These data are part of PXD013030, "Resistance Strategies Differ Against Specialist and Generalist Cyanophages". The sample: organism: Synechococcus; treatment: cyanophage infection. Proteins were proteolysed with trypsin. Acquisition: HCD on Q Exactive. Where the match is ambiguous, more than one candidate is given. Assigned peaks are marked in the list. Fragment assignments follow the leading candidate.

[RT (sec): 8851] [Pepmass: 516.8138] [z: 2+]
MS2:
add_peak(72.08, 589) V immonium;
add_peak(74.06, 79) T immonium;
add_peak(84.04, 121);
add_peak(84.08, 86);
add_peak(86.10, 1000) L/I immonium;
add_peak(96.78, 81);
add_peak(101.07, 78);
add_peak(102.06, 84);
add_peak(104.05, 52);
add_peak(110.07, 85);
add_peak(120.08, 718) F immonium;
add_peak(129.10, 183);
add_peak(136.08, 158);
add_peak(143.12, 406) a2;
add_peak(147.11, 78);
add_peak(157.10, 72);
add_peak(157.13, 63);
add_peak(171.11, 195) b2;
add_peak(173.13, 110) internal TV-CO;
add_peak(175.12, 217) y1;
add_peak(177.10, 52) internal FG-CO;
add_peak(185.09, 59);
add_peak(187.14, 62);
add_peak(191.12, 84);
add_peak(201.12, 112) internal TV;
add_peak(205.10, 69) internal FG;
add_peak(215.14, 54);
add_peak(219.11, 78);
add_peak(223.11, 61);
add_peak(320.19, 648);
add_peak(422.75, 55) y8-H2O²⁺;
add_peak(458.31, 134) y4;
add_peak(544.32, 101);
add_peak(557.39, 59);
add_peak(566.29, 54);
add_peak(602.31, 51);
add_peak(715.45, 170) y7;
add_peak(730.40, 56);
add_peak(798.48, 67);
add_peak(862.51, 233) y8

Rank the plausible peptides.
AVFGTVALVR
Confidence: 0.99